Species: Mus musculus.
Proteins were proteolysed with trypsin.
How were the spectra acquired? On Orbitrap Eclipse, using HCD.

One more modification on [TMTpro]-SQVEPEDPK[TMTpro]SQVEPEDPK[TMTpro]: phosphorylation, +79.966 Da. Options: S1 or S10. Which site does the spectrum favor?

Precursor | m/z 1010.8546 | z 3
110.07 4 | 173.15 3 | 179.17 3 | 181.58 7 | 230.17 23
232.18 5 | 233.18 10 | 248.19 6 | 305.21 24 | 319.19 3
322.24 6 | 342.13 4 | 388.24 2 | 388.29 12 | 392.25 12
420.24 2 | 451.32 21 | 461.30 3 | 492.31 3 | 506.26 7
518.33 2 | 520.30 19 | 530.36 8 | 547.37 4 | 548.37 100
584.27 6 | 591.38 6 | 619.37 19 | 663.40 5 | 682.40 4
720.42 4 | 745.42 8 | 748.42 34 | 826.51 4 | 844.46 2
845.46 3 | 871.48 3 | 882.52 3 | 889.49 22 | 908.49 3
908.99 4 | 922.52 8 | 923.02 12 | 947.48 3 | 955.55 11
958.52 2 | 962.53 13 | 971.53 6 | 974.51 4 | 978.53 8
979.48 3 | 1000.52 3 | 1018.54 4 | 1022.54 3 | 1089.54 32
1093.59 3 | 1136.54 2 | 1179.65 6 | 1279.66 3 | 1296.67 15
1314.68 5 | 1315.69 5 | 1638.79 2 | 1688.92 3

S10 is the modified position, so the peptide reads [TMTpro]-SQVEPEDPK[TMTpro]S[Phospho]QVEPEDPK[TMTpro]. S10, not S1, is consistent with b(2)+ at 520.30, b(4)+ at 748.42 and b(7)+ at 1089.54.

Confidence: 99%
Interpreted peaks: 548.37 -> y(2)+ | 748.42 -> b(4)+ | 1089.54 -> b(7)+ | 305.21 -> tag ion | 889.49 -> y(5)+ | 451.32 -> y(1)+ | 520.30 -> b(2)+ | 619.37 -> b(3)+ | 392.25 -> b(1)+ | 923.02 -> y(11)-H3PO4++ M+1 | 922.52 -> y(11)-H3PO4++ | 530.36 -> y(2)-H2O+ | 591.38 -> a(3)+ | 663.40 -> y(3)+ | 1315.69 -> y(9)-H3PO4+ M+1 | 1314.68 -> y(9)-H3PO4+ | 908.99 -> b(11)-H3PO4++ M+1 | 342.13 -> int. PED | 974.51 -> b(6)+ | 1018.54 -> y(6)+ | 720.42 -> a(4)+ | 1022.54 -> b(13)-H3PO4++ | 492.31 -> a(2)+ | 845.46 -> b(5)+ | 908.49 -> b(11)-H3PO4++ | 1000.52 -> y(6)-H2O+ | 871.48 -> y(5)-H2O+ | 844.46 -> b(10)-H3PO4++